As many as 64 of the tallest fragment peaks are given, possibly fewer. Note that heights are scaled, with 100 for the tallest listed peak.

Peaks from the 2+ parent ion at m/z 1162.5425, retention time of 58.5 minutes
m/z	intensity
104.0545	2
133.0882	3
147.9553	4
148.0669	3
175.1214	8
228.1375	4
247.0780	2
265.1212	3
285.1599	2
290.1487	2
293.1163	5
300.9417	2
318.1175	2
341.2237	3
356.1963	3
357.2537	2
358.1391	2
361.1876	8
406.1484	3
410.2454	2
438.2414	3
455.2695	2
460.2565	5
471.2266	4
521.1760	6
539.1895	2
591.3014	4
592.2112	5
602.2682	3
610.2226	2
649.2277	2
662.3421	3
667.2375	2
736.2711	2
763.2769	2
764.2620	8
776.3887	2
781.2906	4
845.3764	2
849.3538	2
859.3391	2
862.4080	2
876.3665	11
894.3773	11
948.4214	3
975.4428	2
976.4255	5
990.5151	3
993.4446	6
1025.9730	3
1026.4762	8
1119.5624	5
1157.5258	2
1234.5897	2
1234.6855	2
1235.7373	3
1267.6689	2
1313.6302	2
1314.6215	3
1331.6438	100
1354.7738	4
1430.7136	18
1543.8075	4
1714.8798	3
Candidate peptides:
  EYMDAGNLVPDEITNAMVADR 99%
PTMs: none
Formula: C97H154N26O36S2
Precursor error: +10.5 ppm
Bonds covered: 16 of 20
What each peak is:
104.0545,imm M
175.1214,y1
228.1375,int(NL)
247.0780,int(MD)
265.1212,a2
285.1599,int(GNL)
290.1487,y2
293.1163,b2
318.1175,int(MDA)
356.1963,int(AGNL)
358.1391,int(DAGN)
361.1876,y3
406.1484,b3-H2O
460.2565,y4
521.1760,b4-H2O
539.1895,b4
591.3014,y5
592.2112,b5-H2O
610.2226,b5
662.3421,y6
763.2769,b7-H2O
764.2620,b7-NH3
776.3887,y7
781.2906,b7
876.3665,b8-H2O
894.3773,b8
975.4428,b9-H2O
976.4255,b9-NH3
990.5151,y9
993.4446,b9
1119.5624,y10
1234.5897,y11
1313.6302,y12-H2O
1314.6215,y12-NH3
1331.6438,y12
1430.7136,y13
1543.8075,y14
1714.8798,y16

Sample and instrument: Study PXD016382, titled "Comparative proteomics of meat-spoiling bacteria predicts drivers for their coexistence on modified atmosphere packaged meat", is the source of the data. Conditions of this sample: material: bacterial cells; medium: meat simulation medium; time: exponential growth phase. Enzyme: trypsin. MS instrument: Q Exactive HF-X | fragmentation: HCD.